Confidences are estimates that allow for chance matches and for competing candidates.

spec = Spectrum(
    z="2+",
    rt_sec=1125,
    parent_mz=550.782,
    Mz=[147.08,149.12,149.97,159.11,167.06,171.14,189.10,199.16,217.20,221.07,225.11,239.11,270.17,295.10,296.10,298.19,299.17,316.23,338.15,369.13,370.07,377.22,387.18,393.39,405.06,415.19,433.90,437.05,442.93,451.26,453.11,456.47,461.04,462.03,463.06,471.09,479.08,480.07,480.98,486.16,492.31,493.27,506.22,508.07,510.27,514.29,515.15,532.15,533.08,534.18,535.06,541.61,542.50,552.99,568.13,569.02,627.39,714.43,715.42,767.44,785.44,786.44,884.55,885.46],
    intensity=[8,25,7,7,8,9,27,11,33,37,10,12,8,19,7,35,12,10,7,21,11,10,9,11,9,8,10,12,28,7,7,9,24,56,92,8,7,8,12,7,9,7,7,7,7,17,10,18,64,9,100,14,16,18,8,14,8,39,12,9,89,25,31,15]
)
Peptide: DTVASLHTEK
Certainty: confident, 99%
Explained intensity: 37% | Bond coverage: 7 of 9 | Measured neutral mass: 1099.549 Da
Peak assignments: {"y1": 147.08, "a2": 189.10, "b2-H2O": 199.16, "b2": 217.20, "b3-H2O": 298.19, "b3": 316.23, "b4-H2O": 369.13, "y3": 377.22, "b4": 387.18, "y7^2": 393.39, "y8^2": 442.93, "y4": 514.29, "y5": 627.39, "y6": 714.43, "y6 iso1": 715.42, "y7-H2O": 767.44, "y7": 785.44, "y7 iso1": 786.44, "y8": 884.55, "y8 iso1": 885.46}

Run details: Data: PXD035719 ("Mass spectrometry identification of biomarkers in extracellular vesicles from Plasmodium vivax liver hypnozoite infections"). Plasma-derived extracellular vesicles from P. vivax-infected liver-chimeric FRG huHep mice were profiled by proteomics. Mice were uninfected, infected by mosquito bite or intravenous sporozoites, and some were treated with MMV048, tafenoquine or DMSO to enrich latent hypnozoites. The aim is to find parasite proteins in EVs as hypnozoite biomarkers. Sample conditions: material: plasma extracellular vesicles. The enzyme used for digestion was trypsin. Measured on Orbitrap Fusion Lumos (HCD). Fragments were measured at unit resolution, so match them within 0.5 m/z.